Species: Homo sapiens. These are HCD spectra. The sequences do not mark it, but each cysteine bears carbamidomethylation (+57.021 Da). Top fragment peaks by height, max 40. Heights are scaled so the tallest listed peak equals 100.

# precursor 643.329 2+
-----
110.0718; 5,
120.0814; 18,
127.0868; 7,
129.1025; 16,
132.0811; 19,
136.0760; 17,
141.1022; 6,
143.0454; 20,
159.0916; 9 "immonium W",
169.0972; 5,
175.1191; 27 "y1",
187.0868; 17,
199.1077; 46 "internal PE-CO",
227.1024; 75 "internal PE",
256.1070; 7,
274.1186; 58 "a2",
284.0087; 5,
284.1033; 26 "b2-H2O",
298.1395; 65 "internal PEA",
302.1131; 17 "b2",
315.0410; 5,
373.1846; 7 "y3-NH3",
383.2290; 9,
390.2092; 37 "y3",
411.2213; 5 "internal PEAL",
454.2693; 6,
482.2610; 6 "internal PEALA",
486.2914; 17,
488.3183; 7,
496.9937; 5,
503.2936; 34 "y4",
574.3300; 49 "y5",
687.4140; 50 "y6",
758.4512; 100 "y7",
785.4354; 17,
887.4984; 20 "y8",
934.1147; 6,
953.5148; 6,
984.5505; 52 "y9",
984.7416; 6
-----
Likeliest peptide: DWPEALAISQR (prob. 0.99)
Mods: none
Backbone bonds with an ion: 8 of 10
Organism: Homo sapiens
Observed mass: 1284.643 Da